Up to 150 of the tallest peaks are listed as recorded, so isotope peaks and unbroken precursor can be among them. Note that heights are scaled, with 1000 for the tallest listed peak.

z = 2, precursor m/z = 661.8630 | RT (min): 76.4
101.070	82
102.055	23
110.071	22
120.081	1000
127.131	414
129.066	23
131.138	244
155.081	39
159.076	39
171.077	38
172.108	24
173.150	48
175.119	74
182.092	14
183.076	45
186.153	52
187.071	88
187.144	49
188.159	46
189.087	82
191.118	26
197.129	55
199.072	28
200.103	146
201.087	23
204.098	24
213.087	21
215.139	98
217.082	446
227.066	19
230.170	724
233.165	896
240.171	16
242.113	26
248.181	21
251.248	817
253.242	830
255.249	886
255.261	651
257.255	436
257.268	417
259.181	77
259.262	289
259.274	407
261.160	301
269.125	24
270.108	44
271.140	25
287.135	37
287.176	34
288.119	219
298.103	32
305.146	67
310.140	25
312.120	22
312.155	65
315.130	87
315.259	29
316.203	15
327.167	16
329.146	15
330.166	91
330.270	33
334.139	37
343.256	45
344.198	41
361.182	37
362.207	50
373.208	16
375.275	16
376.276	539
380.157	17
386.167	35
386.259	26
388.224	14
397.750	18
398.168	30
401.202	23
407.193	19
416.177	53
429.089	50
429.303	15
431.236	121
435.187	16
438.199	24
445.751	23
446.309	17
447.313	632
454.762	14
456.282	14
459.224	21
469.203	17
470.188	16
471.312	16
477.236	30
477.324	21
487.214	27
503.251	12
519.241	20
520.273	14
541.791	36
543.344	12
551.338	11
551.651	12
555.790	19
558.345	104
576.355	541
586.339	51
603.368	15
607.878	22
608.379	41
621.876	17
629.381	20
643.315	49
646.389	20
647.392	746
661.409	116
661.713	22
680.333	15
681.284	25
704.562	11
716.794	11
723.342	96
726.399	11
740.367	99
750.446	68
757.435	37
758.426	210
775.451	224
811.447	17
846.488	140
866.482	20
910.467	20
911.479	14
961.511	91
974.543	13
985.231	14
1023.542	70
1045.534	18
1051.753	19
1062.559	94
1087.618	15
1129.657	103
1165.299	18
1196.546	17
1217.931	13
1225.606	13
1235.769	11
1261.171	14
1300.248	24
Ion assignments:
  376.276 y1 +K(+229.16)
  447.313 y2 +A
  576.355 y3 +E
  647.392 y4 +A
  775.451 y5 +Q
  846.488 y6 +A
  961.511 y7 +D
  1062.559 y8 +T
  261.160 b2 +FL
  362.207 b3 +T
  477.236 b4 +D
  429.303 y2-H2O
  558.345 y3-H2O
  629.381 y4-H2O
  757.435 y5-H2O
  758.426 y5-NH3
  1045.534 y8-NH3
  344.198 b3-H2O
  459.224 b4-H2O
  233.165 a2
  270.108 int(TDA-H2O)
  271.140 int(AQA)
  288.119 int(TDA)
  312.155 int(LTD-H2O)
  315.130 int(DAQ)
  329.146 int(QAE)
  330.166 int(LTD)
  386.167 int(DAQA)
  401.202 int(LTDA)
  416.177 int(TDAQ)
  101.070 imm Q
  102.055 imm E
  120.081 imm F
  230.170 whole tag
  127.131 tag reporter
  131.138 tag reporter
Peptide call: FLTDAQAEAK(+229.16)
Posterior probability: 99%
Mods: a TMT 6/10/11-plex tag on K10
Elemental formula: C56[13C]4H96N13[15N]O19
Mass error: +2.6 ppm
Intensity explained: 48%
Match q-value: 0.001
Protein's organism: Cyprinodon variegatus
Precursor neutral mass: 1321.711 Da
Order not fixed by the main ion series: F1-L2

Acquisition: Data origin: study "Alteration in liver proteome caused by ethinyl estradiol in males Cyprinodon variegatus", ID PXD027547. The sample is from Cyprinodon variegatus. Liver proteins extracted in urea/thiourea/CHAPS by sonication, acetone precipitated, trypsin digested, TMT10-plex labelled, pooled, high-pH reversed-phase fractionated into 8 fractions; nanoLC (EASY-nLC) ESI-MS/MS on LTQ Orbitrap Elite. Sample details: run type: fraction series; material: liver; sex: male; TMT mix: 5 ethinyl estradiol 100 ng/L pools and 5 solvent control (DMSO) pools; time: 7 days exposure. enzyme=trypsin. The instrument in this experiment was LTQ Orbitrap Elite.